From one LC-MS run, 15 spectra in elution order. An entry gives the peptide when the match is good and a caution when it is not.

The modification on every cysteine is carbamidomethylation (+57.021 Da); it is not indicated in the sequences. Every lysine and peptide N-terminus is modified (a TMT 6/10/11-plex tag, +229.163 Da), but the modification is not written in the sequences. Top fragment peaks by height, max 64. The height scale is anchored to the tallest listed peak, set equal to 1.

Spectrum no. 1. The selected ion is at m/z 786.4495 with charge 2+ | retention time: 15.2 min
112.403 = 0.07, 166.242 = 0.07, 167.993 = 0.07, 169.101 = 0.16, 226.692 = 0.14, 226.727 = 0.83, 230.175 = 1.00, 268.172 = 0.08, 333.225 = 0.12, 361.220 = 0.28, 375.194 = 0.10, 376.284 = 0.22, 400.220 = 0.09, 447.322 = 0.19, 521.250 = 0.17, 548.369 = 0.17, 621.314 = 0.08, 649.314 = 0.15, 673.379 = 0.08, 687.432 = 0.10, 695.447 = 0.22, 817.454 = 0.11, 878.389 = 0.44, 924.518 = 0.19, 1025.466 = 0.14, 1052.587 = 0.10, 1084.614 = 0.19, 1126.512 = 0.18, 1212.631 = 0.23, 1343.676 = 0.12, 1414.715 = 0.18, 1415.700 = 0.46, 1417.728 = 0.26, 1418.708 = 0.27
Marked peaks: none made
Call: none found

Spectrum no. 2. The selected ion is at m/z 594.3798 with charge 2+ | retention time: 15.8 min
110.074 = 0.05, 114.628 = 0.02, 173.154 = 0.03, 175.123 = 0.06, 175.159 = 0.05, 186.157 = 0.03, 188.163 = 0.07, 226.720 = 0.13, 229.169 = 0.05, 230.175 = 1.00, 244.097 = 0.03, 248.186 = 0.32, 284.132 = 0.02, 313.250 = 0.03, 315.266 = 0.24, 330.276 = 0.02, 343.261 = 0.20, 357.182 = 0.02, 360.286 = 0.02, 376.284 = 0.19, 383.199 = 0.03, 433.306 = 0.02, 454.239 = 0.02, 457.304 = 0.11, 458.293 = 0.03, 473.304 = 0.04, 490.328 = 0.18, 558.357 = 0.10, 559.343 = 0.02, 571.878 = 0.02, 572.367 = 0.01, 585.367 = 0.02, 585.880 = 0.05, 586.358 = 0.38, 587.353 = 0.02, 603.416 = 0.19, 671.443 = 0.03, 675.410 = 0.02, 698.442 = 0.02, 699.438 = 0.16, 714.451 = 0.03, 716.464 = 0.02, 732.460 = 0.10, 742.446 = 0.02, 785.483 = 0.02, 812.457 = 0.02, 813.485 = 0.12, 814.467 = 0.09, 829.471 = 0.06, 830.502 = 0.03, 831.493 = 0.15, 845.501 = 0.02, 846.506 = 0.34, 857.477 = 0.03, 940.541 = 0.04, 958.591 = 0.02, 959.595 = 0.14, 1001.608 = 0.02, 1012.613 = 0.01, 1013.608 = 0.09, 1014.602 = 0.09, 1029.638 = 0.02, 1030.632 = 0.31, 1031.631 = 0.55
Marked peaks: 376.28 y_1, 490.33 y_2, 603.42 y_3, 343.26 b_1, 457.30 b_3, 585.37 b_4, 473.30 y_2-NH3, 714.45 y_4-NH3, 315.27 a_1, 585.88 p-NH3^2, 230.18 cleaved tag
Call: IGGQINK - probable, 85%
Formula: C47[13C]8H96N12[15N]2O14; Calculated monoisotopic mass: 1186.7440 Da; Bonds covered: 5 of 6

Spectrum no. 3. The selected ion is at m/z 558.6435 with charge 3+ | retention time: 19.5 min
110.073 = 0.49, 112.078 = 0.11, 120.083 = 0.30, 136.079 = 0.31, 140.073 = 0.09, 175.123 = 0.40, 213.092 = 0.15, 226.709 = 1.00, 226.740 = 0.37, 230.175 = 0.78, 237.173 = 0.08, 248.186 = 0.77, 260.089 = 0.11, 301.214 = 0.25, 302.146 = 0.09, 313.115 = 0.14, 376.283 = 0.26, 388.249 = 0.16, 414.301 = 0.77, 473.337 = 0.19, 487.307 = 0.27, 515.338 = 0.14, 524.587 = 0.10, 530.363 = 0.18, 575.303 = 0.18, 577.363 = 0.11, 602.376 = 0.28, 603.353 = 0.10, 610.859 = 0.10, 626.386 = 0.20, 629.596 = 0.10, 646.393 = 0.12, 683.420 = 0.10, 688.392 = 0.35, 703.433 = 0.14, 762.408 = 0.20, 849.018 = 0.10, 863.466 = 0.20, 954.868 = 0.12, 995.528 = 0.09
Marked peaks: 175.12 y_1, 515.34 y_4, 602.38 y_5, 762.41 y_6, 863.47 y_7, 301.21 b_1, 414.30 b_2, 626.39 b_4, 230.18 cleaved tag
Call: ALPDGQTCSNLIR - secure, 98%
Formula: C67[13C]4H121N20[15N]O23S; Calculated monoisotopic mass: 1672.8769 Da; Bonds covered: 8 of 12

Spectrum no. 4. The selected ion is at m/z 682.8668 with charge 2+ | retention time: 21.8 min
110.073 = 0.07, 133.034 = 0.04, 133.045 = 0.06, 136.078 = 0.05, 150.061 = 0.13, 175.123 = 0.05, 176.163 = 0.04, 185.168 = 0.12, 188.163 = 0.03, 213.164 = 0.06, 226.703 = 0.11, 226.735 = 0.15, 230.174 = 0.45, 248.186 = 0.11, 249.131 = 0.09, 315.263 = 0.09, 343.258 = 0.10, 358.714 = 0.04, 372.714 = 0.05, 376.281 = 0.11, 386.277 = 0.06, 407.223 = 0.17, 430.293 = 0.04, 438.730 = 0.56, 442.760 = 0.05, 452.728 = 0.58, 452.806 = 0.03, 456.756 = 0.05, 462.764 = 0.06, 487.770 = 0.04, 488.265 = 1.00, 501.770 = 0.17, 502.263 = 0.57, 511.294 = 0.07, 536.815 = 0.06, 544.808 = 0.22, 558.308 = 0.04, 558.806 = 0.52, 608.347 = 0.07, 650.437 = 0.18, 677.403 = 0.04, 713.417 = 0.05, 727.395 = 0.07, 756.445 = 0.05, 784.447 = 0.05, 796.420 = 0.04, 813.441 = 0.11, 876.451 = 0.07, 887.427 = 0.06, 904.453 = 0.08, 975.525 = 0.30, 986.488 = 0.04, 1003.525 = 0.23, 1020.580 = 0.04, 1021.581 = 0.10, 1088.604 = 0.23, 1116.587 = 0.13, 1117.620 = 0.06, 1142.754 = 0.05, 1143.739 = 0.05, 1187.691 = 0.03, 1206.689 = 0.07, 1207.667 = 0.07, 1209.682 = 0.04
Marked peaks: none made
Call: no confident match

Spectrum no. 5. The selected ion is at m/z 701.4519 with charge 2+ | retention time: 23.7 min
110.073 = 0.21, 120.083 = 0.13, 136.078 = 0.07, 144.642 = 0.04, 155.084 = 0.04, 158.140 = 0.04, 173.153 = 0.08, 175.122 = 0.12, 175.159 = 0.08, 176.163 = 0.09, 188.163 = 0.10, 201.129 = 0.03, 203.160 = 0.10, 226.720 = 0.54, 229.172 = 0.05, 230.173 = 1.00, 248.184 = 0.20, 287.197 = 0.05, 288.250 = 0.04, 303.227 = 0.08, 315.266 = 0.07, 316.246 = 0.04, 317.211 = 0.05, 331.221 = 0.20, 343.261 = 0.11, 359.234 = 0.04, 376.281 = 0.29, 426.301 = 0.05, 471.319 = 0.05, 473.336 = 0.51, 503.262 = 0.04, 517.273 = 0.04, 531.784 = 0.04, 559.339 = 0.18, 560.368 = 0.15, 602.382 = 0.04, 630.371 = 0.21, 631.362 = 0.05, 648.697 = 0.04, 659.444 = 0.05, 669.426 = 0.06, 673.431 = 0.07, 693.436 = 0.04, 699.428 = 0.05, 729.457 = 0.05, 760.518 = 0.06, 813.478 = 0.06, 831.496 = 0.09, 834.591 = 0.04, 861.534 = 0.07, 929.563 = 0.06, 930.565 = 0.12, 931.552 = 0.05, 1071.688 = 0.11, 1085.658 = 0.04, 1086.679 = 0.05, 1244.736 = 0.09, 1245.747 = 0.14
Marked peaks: 376.28 y_1, 473.34 y_2, 560.37 y_3, 861.53 y_6, 1071.69 y_8, 331.22 b_1, 729.46 b_5, 929.56 b_7, 303.23 a_1, 230.17 cleaved tag
Call: TPLTSISPK - probable, 95%
Formula: C58[13C]8H114N12[15N]2O18; Calculated monoisotopic mass: 1400.8645 Da; Bonds covered: 6 of 8

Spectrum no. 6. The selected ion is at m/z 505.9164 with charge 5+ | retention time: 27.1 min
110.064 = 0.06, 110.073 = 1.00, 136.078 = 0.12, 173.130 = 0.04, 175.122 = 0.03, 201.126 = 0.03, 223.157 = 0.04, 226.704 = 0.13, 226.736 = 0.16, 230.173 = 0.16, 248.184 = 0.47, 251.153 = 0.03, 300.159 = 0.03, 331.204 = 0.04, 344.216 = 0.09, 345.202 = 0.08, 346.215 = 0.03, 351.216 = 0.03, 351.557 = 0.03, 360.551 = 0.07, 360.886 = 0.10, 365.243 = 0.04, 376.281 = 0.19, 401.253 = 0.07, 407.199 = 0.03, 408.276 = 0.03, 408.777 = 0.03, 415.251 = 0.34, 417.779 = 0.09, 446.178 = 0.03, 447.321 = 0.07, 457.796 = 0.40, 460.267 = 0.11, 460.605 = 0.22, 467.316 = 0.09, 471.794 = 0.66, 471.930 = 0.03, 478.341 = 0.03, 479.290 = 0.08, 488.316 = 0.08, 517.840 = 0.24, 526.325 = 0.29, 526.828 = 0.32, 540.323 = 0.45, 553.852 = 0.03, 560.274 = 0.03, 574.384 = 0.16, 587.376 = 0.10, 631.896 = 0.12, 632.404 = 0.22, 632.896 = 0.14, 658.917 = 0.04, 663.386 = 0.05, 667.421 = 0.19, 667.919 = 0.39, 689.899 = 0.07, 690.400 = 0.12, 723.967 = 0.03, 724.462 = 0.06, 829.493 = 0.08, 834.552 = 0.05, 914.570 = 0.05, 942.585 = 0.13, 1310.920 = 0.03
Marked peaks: 376.28 y_1, 351.22 y_4^2, 415.25 y_6^2, 667.42 y_8^2, 723.97 y_9^2, 829.49 b_6, 942.59 b_7, 540.32 b_8^2, 658.92 y_8-NH3^2, 914.57 a_7, 110.07 Imm-H, 230.17 cleaved tag, 724.46 y_9^2 iso1
Call: LTANAEIHLFKAGVEPK - uncertain, 50%

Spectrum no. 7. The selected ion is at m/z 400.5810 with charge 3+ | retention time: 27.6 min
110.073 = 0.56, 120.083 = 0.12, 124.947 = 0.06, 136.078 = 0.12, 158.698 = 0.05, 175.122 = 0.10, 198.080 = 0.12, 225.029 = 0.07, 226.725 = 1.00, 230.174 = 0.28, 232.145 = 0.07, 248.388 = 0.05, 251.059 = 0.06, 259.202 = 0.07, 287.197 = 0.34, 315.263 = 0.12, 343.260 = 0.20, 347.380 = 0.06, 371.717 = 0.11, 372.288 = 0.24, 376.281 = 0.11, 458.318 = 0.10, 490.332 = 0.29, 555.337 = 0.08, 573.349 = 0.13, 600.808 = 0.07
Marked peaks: 175.12 y_1, 232.15 y_2, 458.32 y_4, 573.35 y_5, 343.26 b_1, 490.33 b_2, 371.72 b_4^2, 555.34 y_5-H2O, 315.26 a_1, 110.07 Imm-H, 120.08 Imm-F, 230.17 cleaved tag
Call: LFHDLIGR - probable, 95%
Formula: C53[13C]4H91N14[15N]O13; Calculated monoisotopic mass: 1198.7025 Da; Bonds covered: 6 of 7

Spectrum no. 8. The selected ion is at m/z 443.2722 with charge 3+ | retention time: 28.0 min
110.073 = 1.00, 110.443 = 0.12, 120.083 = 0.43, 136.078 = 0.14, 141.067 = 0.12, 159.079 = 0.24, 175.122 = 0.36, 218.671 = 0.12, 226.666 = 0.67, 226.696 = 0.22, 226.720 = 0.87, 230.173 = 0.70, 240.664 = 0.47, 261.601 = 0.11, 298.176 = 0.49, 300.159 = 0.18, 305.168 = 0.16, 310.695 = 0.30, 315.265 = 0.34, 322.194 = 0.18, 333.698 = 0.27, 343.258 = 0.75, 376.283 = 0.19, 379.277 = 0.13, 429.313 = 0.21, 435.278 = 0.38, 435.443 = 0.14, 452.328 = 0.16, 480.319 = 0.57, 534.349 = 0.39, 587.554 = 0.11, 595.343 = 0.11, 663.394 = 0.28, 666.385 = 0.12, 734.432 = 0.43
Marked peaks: 175.12 y_1, 322.19 y_2, 435.28 y_3, 534.35 y_4, 663.39 y_5, 734.43 y_6, 343.26 b_1, 480.32 b_2, 240.66 b_2^2, 305.17 y_2-NH3, 315.27 a_1, 452.33 a_2, 300.16 internal AEV, 110.07 Imm-H, 120.08 Imm-F, 230.17 cleaved tag
Call: IHNAEVLFR - probable, 95%
Formula: C58[13C]4H99N16[15N]O15; Calculated monoisotopic mass: 1326.7611 Da; Bonds covered: 8 of 8

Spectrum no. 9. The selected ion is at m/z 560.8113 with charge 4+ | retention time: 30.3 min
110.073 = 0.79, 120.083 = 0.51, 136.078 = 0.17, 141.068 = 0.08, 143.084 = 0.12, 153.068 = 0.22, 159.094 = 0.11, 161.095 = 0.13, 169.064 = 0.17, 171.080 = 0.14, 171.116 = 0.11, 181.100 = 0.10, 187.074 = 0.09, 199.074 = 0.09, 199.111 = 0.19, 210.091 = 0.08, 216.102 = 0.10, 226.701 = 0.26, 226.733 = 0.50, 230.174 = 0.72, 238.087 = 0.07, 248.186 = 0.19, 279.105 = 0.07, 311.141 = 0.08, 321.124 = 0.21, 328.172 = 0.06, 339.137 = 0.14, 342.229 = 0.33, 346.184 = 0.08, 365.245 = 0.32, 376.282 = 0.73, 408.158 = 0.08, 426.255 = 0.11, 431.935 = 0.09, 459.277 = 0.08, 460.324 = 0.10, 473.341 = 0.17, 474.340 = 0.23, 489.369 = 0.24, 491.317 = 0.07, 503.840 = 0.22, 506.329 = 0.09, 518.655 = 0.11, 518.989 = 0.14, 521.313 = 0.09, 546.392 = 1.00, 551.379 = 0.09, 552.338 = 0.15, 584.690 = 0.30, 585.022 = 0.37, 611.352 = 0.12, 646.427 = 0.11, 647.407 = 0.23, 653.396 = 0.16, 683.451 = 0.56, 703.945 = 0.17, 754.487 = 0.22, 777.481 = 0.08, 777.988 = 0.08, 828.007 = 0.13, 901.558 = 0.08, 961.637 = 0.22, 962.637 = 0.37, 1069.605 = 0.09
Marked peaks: 376.28 y_1, 489.37 y_2, 546.39 y_3, 683.45 y_4, 342.23 y_4^2, 754.49 y_5, 901.56 y_6, 328.17 internal PTF-H2O, 346.18 internal PTF, 110.07 Imm-H, 120.08 Imm-F, 136.08 Imm-Y, 230.17 cleaved tag
Call: EGSTNPTFLYFAHGLK - favoured, 80%

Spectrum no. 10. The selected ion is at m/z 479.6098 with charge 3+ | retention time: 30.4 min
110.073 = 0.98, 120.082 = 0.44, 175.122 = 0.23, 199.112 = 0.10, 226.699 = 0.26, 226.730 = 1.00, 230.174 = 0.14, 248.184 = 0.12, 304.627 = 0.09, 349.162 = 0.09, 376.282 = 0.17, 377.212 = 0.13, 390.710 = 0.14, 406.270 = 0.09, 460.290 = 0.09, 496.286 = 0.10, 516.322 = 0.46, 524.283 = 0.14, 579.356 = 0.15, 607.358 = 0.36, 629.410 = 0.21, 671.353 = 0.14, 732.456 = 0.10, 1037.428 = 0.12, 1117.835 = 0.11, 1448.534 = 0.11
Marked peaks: 175.12 y_1, 516.32 y_4, 629.41 y_5, 377.21 b_1, 524.28 b_2, 671.35 b_3, 460.29 b_2-CH4SO, 607.36 b_3-CH4SO, 496.29 a_2, 110.07 Imm-H, 120.08 Imm-F, 230.17 cleaved tag
Call: M(ox)FFHIVLER - probable, 95%
Formula: C65[13C]4H106N15[15N]O15S; Calculated monoisotopic mass: 1435.7849 Da; Bonds covered: 6 of 8; Protein: DNA-directed RNA polymerase II subunit 7 (NRPB7, P38421)

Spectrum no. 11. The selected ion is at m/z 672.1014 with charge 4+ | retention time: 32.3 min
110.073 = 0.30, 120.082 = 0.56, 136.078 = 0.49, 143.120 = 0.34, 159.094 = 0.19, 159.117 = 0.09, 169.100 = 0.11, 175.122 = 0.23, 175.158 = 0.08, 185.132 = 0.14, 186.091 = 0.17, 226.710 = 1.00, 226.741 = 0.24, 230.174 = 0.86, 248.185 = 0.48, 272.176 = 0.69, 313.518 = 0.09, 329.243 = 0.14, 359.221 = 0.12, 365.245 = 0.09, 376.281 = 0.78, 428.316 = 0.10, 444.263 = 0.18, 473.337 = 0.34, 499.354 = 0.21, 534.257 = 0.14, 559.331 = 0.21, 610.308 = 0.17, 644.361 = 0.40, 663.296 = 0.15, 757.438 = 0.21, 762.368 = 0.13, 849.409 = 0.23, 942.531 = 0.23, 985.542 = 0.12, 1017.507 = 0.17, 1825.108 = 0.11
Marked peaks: 175.12 y_1, 534.26 y_4, 663.30 y_5, 762.37 y_6, 849.41 y_7, 1017.51 y_9, 359.22 b_1, 644.36 b_4, 757.44 b_5, 942.53 b_7, 559.33 a_3, 230.17 cleaved tag
Call: EVEGIGQVVALDNDPASVEACQR - probable, 90%
Formula: C109[13C]4H186N31[15N]O41S; Calculated monoisotopic mass: 2684.3278 Da; Bonds covered: 10 of 22

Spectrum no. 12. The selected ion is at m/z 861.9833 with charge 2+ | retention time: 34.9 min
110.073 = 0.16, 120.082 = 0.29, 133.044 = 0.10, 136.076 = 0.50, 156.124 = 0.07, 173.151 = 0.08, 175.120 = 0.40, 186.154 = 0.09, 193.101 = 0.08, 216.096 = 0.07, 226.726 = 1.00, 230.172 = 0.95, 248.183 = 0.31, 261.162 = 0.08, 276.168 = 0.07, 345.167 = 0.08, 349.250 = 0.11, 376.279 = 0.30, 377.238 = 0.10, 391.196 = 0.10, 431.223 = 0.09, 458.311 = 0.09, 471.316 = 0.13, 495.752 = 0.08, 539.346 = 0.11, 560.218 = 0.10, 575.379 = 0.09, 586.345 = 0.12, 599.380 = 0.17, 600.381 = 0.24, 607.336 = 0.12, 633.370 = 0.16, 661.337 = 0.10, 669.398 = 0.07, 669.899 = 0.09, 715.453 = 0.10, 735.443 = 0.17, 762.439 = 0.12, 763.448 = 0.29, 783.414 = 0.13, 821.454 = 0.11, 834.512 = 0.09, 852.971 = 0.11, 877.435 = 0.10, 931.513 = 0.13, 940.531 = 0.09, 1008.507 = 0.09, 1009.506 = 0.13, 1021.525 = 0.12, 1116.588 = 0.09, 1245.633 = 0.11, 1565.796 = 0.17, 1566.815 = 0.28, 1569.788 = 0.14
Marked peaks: none made
Call: not identified

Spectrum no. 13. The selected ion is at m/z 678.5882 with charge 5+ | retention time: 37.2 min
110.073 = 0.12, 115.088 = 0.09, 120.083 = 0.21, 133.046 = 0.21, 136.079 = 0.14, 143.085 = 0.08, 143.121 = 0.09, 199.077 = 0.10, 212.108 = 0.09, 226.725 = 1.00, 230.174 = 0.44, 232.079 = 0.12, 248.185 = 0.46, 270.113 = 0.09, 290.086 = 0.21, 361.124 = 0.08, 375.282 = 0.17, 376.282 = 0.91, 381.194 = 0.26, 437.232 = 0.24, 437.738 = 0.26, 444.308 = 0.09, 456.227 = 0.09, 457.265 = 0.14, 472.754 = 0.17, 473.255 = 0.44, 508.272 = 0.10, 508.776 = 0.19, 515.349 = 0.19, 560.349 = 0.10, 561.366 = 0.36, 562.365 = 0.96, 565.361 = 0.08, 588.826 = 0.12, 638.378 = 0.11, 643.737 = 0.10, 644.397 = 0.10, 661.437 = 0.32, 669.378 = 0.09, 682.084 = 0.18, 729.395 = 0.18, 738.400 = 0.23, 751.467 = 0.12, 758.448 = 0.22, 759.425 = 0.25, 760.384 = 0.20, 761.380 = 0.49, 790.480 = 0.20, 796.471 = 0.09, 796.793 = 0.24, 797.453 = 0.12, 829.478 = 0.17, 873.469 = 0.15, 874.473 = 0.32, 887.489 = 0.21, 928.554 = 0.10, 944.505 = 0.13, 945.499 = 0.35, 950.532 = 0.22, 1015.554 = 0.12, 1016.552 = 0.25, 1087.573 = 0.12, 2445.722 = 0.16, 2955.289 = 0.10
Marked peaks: none made
Call: unidentified

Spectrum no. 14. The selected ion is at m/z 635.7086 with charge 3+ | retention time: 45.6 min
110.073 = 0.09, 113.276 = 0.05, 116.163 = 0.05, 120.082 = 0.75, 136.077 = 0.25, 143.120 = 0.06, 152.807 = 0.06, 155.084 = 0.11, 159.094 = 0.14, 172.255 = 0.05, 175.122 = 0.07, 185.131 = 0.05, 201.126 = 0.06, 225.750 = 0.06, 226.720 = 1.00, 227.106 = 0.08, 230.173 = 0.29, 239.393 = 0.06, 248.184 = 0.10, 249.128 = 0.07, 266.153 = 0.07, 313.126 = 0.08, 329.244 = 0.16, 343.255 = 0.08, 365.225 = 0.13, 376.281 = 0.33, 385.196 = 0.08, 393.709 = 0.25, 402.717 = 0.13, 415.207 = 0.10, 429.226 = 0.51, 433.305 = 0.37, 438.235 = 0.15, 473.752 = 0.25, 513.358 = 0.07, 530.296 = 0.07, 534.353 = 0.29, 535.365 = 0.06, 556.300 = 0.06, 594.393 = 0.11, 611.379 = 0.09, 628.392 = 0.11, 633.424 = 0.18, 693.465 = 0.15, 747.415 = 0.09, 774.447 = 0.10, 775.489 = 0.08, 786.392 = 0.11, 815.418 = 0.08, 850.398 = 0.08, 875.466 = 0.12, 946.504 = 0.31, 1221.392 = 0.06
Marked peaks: 376.28 y_1, 433.31 y_2, 534.35 y_3, 633.42 y_4, 775.49 y_6, 556.30 b_3, 875.47 b_6, 946.50 b_7, 120.08 Imm-F, 230.17 cleaved tag, 535.37 y_3 iso1
Call: DPNFTAALAAAVTGK - secure, 99%
Formula: C80[13C]8H143N19[15N]2O25; Calculated monoisotopic mass: 1904.0773 Da; Bonds covered: 8 of 14

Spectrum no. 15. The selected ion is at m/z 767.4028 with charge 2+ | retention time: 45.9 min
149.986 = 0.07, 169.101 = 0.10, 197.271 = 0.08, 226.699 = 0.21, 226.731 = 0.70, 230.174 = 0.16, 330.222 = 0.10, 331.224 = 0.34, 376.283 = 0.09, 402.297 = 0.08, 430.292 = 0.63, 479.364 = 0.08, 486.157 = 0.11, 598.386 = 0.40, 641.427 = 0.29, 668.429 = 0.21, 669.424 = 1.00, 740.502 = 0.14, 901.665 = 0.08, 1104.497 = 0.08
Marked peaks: none made
Call: unassigned

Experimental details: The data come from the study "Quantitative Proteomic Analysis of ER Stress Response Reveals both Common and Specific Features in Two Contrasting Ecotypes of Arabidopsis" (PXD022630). The sample derives from Arabidopsis thaliana. Conditions of this sample: material: whole seedlings. Protease used: trypsin. Which instrument and fragmentation? Q Exactive and HCD.